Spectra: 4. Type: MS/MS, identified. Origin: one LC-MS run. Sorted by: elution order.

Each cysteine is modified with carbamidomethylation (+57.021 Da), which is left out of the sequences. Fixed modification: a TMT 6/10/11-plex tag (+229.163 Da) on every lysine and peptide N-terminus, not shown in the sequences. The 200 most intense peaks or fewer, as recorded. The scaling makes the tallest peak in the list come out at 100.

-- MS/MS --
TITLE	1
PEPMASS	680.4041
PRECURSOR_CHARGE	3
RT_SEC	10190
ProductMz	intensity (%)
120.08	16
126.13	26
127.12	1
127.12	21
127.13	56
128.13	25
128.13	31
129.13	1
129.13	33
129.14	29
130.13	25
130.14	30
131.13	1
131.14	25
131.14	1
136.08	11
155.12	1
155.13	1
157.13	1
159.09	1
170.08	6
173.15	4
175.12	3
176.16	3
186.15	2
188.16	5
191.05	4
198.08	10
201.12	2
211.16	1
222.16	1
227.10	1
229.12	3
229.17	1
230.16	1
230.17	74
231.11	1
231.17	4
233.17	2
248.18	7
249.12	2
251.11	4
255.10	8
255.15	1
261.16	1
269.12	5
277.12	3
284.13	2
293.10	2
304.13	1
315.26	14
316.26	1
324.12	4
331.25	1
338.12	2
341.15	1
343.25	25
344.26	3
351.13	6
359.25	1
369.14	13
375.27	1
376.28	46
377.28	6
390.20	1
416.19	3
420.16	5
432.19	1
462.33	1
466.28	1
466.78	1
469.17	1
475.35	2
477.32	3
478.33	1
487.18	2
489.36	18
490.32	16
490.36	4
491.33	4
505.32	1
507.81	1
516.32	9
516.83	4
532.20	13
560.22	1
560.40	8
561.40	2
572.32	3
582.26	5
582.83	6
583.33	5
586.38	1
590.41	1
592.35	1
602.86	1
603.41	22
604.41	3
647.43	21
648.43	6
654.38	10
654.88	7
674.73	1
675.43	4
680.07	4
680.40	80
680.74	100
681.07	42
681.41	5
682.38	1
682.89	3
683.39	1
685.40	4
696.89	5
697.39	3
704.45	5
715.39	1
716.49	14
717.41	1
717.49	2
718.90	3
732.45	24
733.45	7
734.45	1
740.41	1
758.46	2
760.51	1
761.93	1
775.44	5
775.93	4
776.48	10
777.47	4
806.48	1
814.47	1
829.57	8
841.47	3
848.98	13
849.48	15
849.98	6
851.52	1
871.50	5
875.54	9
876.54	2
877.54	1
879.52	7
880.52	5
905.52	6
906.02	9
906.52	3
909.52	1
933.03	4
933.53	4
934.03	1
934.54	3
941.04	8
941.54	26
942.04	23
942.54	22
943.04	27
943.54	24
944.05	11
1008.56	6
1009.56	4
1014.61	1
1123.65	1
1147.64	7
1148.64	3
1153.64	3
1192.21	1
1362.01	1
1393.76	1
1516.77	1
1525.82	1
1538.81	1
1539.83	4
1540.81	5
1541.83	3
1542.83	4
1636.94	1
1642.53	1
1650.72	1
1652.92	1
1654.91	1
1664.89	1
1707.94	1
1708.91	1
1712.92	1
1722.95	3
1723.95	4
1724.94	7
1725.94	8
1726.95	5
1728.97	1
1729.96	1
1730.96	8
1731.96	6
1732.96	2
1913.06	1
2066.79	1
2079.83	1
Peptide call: IFLEFERVESAIK
Confidence: 0.99
Fragment matches:
  376.28 y_1
  489.36 y_2
  560.40 y_3
  647.43 y_4
  776.48 y_5
  875.54 y_6
  516.32 y_7^2+
  654.38 y_9^2+
  718.90 y_10^2+
  775.44 y_11^2+
  848.98 y_12^2+
  343.25 b_1
  490.32 b_2
  603.41 b_3
  732.45 b_4
  879.52 b_5
  1008.56 b_6
  582.83 b_7^2+
  696.89 b_9^2+
  740.41 b_10^2+
  359.25 y_1-17
  758.46 y_5-18
  1014.61 y_7-17
  507.81 y_7-17^2+
  1147.64 b_7-17
  315.26 a_1
  462.33 a_2
  704.45 a_4
  851.52 a_5
  674.73 parent-17^3+
  680.40 parent^3+
  201.12 internal VE-28
  229.12 internal VE
  233.17 internal FL-28
  249.12 internal EF-28
  261.16 internal FL
  277.12 internal EF
  390.20 internal FLE
  120.08 imm(F)
  230.17 tag ion
  126.13 tag reporter
  127.12 tag reporter
  127.12 tag reporter
  127.13 tag reporter
  128.13 tag reporter
  128.13 tag reporter
  129.13 tag reporter
  129.13 tag reporter
  129.14 tag reporter
  130.13 tag reporter
  130.14 tag reporter
  131.13 tag reporter
  131.14 tag reporter
  131.14 tag reporter
  231.17 tag ion isotope
  316.26 a_1 isotope
  344.26 b_1 isotope
  377.28 y_1 isotope
  490.36 y_2 isotope
  491.33 b_2 isotope
  516.83 y_7^2+ isotope
  561.40 y_3 isotope
  583.33 b_7^2+ isotope
  604.41 b_3 isotope
  648.43 y_4 isotope
  654.88 y_9^2+ isotope
  680.74 parent^3+ isotope
  681.07 parent^3+ 2nd isotope
  681.41 parent^3+ 3rd isotope
  697.39 b_9^2+ isotope
  733.45 b_4 isotope
  734.45 b_4 2nd isotope
  777.47 y_5 isotope
  849.48 y_12^2+ isotope
  849.98 y_12^2+ 2nd isotope
  880.52 b_5 isotope
  1009.56 b_6 isotope
  1148.64 b_7-17 isotope

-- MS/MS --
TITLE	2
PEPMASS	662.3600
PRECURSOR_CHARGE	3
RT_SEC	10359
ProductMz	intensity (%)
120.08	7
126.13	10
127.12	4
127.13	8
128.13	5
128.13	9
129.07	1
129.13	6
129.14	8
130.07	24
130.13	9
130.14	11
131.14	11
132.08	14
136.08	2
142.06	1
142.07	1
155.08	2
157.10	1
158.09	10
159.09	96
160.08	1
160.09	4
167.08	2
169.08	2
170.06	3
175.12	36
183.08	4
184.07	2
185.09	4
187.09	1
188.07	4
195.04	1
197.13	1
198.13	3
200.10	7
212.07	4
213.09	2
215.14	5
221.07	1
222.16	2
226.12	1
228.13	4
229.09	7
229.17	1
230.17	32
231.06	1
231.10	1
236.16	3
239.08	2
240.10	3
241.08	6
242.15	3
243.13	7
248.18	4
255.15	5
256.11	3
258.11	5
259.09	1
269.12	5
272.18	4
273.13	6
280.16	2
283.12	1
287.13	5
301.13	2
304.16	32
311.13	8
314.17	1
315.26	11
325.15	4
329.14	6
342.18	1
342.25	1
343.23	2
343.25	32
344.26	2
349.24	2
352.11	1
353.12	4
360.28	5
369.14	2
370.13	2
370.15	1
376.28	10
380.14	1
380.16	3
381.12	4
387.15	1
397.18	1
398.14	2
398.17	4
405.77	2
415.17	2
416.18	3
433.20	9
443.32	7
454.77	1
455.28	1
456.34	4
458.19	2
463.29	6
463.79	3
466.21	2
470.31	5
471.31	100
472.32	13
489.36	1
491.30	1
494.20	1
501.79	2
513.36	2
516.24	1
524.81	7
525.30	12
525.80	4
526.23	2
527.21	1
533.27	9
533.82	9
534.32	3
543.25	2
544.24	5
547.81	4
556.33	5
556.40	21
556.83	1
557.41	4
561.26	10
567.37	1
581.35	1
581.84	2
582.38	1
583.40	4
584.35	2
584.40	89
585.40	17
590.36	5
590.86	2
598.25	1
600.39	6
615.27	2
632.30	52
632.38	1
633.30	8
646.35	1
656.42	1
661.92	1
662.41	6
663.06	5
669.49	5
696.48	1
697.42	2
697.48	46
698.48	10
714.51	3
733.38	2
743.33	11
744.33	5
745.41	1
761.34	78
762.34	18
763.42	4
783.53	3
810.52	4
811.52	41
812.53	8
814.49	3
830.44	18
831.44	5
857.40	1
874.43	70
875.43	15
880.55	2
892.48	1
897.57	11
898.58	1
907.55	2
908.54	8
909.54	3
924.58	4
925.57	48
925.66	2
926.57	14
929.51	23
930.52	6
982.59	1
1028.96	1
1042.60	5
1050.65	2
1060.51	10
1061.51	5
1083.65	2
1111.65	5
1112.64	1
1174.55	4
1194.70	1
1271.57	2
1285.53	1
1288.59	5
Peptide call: IQILNNWLEAQEER
Confidence: 0.99
Fragment matches:
  175.12 y_1
  304.16 y_2
  433.20 y_3
  561.26 y_4
  632.30 y_5
  761.34 y_6
  874.43 y_7
  1060.51 y_8
  1174.55 y_9
  1288.59 y_10
  343.25 b_1
  471.31 b_2
  584.40 b_3
  697.48 b_4
  811.52 b_5
  925.57 b_6
  1111.65 b_7
  158.09 y_1-17
  287.13 y_2-17
  416.18 y_3-17
  543.25 y_4-18
  544.24 y_4-17
  615.27 y_5-17
  743.33 y_6-18
  857.40 y_7-17
  1271.57 y_10-17
  567.37 b_3-17
  907.55 b_6-18
  908.54 b_6-17
  315.26 a_1
  443.32 a_2
  556.40 a_3
  669.49 a_4
  783.53 a_5
  897.57 a_6
  1083.65 a_7
  200.10 internal AQ
  215.14 internal LE-28
  228.13 internal LN
  229.09 internal NN
  231.10 internal EE-28
  240.10 internal QE-18
  241.08 internal EE-18
  242.15 internal QI
  243.13 internal LE
  258.11 internal QE
  259.09 internal EE
  273.13 internal NW-28
  301.13 internal NW
  311.13 internal EAQ-18
  314.17 internal LEA
  329.14 internal EAQ
  342.18 internal LNN
  369.14 internal QEE-18
  387.15 internal QEE
  415.17 internal NNW
  458.19 internal EAQE
  159.09 imm(W)
  230.17 tag ion
  126.13 tag reporter
  127.12 tag reporter
  127.13 tag reporter
  128.13 tag reporter
  128.13 tag reporter
  129.13 tag reporter
  129.14 tag reporter
  130.13 tag reporter
  130.14 tag reporter
  131.14 tag reporter
  160.09 imm(W) isotope
  344.26 b_1 isotope
  472.32 b_2 isotope
  557.41 a_3 isotope
  585.40 b_3 isotope
  633.30 y_5 isotope
  698.48 b_4 isotope
  762.34 y_6 isotope
  812.53 b_5 isotope
  875.43 y_7 isotope
  898.58 a_6 isotope
  909.54 b_6-17 isotope
  926.57 b_6 isotope
  1061.51 y_8 isotope
  1112.64 b_7 isotope

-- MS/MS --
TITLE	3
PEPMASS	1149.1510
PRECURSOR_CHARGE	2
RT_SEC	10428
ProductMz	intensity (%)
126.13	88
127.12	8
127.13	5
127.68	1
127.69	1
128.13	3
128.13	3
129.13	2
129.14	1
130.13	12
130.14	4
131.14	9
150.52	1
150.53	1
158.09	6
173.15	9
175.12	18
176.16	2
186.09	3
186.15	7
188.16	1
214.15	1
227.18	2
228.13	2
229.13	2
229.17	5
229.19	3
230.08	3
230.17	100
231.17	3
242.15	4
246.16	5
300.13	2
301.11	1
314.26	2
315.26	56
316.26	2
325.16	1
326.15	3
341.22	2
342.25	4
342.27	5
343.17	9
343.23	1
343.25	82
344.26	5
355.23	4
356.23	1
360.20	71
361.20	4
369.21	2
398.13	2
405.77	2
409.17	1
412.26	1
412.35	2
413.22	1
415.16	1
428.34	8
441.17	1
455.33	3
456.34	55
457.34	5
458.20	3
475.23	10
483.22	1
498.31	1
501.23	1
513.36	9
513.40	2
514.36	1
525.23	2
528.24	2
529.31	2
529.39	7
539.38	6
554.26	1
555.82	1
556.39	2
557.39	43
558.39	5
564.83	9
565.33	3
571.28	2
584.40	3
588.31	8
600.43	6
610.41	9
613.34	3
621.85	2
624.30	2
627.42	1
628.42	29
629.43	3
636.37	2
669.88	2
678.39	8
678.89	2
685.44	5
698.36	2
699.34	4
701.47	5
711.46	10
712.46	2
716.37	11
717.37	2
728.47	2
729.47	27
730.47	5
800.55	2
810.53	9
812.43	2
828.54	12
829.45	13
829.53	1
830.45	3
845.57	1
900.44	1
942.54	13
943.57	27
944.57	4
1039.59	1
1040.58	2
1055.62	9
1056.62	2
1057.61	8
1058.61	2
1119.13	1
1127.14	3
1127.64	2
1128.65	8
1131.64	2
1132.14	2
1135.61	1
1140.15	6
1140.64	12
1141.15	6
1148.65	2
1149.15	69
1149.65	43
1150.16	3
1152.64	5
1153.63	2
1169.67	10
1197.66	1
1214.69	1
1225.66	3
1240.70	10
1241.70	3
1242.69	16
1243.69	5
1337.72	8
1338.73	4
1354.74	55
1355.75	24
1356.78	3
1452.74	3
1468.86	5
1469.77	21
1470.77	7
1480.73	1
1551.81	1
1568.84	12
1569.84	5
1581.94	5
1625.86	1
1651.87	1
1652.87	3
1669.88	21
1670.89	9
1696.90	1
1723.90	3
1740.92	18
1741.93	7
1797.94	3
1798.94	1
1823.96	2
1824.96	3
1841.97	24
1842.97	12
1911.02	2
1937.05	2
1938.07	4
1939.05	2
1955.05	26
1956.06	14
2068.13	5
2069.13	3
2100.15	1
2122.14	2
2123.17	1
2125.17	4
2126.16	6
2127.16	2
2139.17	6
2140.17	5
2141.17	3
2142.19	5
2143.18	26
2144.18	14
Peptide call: ILTATVDNANILLQIDNAR
Confidence: 0.99
Fragment matches:
  175.12 y_1
  246.16 y_2
  360.20 y_3
  475.23 y_4
  588.31 y_5
  716.37 y_6
  829.45 y_7
  942.54 y_8
  1055.62 y_9
  1169.67 y_10
  1240.70 y_11
  1354.74 y_12
  1469.77 y_13
  1568.84 y_14
  1669.88 y_15
  1740.92 y_16
  1841.97 y_17
  1955.05 y_18
  343.25 b_1
  456.34 b_2
  557.39 b_3
  628.42 b_4
  729.47 b_5
  828.54 b_6
  943.57 b_7
  1057.61 b_8
  1128.65 b_9
  1242.69 b_10
  1468.86 b_12
  1581.94 b_13
  158.09 y_1-17
  229.13 y_2-17
  343.17 y_3-17
  458.20 y_4-17
  571.28 y_5-17
  698.36 y_6-18
  699.34 y_6-17
  812.43 y_7-17
  1152.64 y_10-17
  1337.72 y_12-17
  1452.74 y_13-17
  1551.81 y_14-17
  1651.87 y_15-18
  1652.87 y_15-17
  1723.90 y_16-17
  1823.96 y_17-18
  1824.96 y_17-17
  1937.05 y_18-18
  539.38 b_3-18
  610.41 b_4-18
  711.46 b_5-18
  810.53 b_6-18
  1039.59 b_8-18
  1040.58 b_8-17
  1225.66 b_10-17
  315.26 a_1
  428.34 a_2
  529.39 a_3
  600.43 a_4
  701.47 a_5
  800.55 a_6
  1214.69 a_10
  1140.15 parent-18^2+
  1140.64 parent-17^2+
  1149.15 parent^2+
  186.09 internal NA
  214.15 internal LQ-28
  227.18 internal IL
  228.13 internal NI
  230.08 internal DN
  242.15 internal LQ
  300.13 internal NAN
  301.11 internal DNA
  341.22 internal NIL
  355.23 internal LLQ
  412.26 internal ANIL
  413.22 internal NANI
  415.16 internal DNAN
  230.17 tag ion
  126.13 tag reporter
  127.12 tag reporter
  127.13 tag reporter
  128.13 tag reporter
  128.13 tag reporter
  129.13 tag reporter
  129.14 tag reporter
  130.13 tag reporter
  130.14 tag reporter
  131.14 tag reporter
  231.17 tag ion isotope
  316.26 a_1 isotope
  344.26 b_1 isotope
  356.23 internal LLQ isotope
  361.20 y_3 isotope
  457.34 b_2 isotope
  558.39 b_3 isotope
  629.43 b_4 isotope
  712.46 b_5-18 isotope
  717.37 y_6 isotope
  730.47 b_5 isotope
  830.45 y_7 isotope
  944.57 b_7 isotope
  1056.62 y_9 isotope
  1058.61 b_8 isotope
  1141.15 parent-17^2+ isotope
  1149.65 parent^2+ isotope
  1150.16 parent^2+ 2nd isotope
  1241.70 y_11 isotope
  1243.69 b_10 isotope
  1338.73 y_12-17 isotope
  1355.75 y_12 isotope
  1470.77 y_13 isotope
  1569.84 y_14 isotope
  1670.89 y_15 isotope
  1741.93 y_16 isotope
  1842.97 y_17 isotope
  1938.07 y_18-18 isotope
  1956.06 y_18 isotope

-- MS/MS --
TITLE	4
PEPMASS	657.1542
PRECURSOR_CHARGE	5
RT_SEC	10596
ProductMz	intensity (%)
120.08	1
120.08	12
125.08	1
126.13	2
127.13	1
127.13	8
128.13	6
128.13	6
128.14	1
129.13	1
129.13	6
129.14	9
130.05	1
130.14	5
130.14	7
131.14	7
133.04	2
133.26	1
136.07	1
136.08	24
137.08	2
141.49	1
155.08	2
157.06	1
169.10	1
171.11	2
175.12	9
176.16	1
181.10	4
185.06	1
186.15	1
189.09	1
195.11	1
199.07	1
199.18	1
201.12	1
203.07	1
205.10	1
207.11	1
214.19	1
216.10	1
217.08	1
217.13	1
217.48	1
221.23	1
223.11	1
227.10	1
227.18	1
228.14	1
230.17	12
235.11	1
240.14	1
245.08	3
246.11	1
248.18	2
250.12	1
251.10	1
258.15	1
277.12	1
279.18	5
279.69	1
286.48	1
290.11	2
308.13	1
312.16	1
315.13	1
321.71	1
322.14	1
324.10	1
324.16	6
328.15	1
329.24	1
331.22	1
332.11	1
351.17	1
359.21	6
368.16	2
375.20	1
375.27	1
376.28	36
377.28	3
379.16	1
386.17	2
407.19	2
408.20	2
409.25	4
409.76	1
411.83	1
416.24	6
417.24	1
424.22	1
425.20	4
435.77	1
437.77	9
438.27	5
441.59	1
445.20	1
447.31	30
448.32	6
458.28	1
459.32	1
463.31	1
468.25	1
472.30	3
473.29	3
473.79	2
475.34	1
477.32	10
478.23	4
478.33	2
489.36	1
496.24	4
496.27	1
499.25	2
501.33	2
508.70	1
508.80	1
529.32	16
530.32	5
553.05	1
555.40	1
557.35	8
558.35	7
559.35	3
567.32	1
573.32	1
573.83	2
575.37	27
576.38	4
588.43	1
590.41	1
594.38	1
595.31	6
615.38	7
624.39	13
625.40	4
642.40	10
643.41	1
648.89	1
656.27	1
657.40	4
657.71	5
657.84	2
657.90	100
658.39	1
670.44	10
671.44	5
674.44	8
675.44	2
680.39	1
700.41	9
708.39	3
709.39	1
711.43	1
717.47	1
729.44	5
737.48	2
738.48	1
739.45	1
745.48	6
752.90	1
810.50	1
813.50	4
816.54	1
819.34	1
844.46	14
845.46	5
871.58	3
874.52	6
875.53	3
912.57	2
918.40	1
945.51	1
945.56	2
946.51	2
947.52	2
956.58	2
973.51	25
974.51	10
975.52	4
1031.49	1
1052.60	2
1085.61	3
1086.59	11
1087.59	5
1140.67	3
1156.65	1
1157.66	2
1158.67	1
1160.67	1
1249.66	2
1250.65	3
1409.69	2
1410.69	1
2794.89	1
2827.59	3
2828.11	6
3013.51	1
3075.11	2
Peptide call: EGILSDEIYCPPETAVLLGSYAVQAK
Confidence: 0.99
Fragment matches:
  376.28 y_1
  447.31 y_2
  575.37 y_3
  674.44 y_4
  745.48 y_5
  1052.60 y_8
  359.21 b_1
  416.24 b_2
  529.32 b_3
  642.40 b_4
  729.44 b_5
  844.46 b_6
  973.51 b_7
  1086.59 b_8
  1249.66 b_9
  1409.69 b_10
  624.39 b_4-18
  711.43 b_5-18
  331.22 a_1
  501.33 a_3
  945.51 a_7
  171.11 internal GI
  185.06 internal SD-18
  195.11 internal PP
  199.18 internal IL-28
  201.12 internal LS
  203.07 internal SD
  207.11 internal YA-28
  217.08 internal DE-28
  223.11 internal SY-28
  227.10 internal PE
  227.18 internal IL
  228.14 internal VQ
  235.11 internal YA
  240.14 internal LGS-18
  245.08 internal DE
  251.10 internal SY
  258.15 internal LGS
  290.11 internal GSY-18
  308.13 internal GSY
  322.14 internal SYA
  324.10 internal YC
  324.16 internal PPE
  328.15 internal PET
  332.11 internal SDE
  379.16 internal GSYA
  425.20 internal PPET
  445.20 internal LSDE
  496.24 internal PPETA
  595.31 internal PPETAV
  133.04 imm(C(cam))
  136.08 imm(Y)
  230.17 tag ion
  126.13 tag reporter
  127.13 tag reporter
  127.13 tag reporter
  128.13 tag reporter
  128.13 tag reporter
  128.14 tag reporter
  129.13 tag reporter
  129.13 tag reporter
  129.14 tag reporter
  130.14 tag reporter
  130.14 tag reporter
  131.14 tag reporter
  137.08 imm(Y) isotope
  377.28 y_1 isotope
  417.24 b_2 isotope
  448.32 y_2 isotope
  530.32 b_3 isotope
  576.38 y_3 isotope
  625.40 b_4-18 isotope
  643.41 b_4 isotope
  675.44 y_4 isotope
  845.46 b_6 isotope
  974.51 b_7 isotope
  975.52 b_7 2nd isotope
  1087.59 b_8 isotope
  1410.69 b_10 isotope
Probable co-eluting peptide: EIIDLVLDR (2+, m/z 657.89): y_1 175.12, b_2 472.30, y_5 615.38, b_4 700.41, b_5 813.50, b_6 912.57, y_8 956.58, b_8 1140.67

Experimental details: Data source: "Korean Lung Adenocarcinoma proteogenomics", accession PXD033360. The sample is from Homo sapiens. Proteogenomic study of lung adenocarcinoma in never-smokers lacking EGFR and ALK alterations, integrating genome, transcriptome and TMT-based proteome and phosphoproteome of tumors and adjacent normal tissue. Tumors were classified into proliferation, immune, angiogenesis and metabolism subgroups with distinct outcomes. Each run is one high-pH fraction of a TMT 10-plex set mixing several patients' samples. Sample conditions: material: lung tissue; clinical group: never-smoker lung adenocarcinoma without EGFR or ALK alteration; extract: tryptic peptides, high-pH reversed-phase fraction, global proteome; fraction: 16. Protease used: trypsin. For these measurements the instrument was Q Exactive and fragmentation was done by HCD.